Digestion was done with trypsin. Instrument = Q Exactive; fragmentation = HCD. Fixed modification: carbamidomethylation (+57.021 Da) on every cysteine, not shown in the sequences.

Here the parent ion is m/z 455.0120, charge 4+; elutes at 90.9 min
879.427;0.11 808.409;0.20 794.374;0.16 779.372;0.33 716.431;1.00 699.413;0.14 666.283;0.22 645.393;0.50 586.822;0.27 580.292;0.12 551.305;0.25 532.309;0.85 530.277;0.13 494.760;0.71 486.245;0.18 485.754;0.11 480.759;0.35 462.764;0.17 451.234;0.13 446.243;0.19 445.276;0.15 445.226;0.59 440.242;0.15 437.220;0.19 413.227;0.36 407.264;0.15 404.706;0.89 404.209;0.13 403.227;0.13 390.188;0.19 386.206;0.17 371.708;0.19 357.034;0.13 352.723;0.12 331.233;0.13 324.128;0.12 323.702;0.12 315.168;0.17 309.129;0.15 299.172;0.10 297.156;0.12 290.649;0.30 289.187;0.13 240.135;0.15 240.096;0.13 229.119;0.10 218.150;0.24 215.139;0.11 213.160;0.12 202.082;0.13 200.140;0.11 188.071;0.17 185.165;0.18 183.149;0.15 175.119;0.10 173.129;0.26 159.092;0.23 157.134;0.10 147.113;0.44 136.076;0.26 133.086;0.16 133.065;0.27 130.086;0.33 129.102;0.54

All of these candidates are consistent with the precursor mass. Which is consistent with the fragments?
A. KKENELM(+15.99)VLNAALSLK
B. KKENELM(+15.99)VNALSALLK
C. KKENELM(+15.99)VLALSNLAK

C: KKENELM(+15.99)VLALSNLAK. Number of matched b and y ions: 9 for A, 7 for B and 15 for C.

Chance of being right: 0.99
Interpreted peaks: b2 2+ at 129.102; y1-NH3 at 130.086; y1 at 147.113; int VL-CO at 185.165; y2-H2O at 200.140; int SN at 202.082; int VL at 213.160; y2 at 218.150; b7 3+ at 297.156; int NLA at 299.172; b5 2+ at 315.168; y3 at 331.233; b6 2+ at 371.708; int ALSN at 386.206; b7 2+ at 445.226; y4 at 445.276; b8-H2O 2+ at 485.754; b8-NH3 2+ at 486.245; b8 2+ at 494.760; y5 at 532.309; b9 2+ at 551.305; b10 2+ at 586.822; y6 at 645.393; y7 at 716.431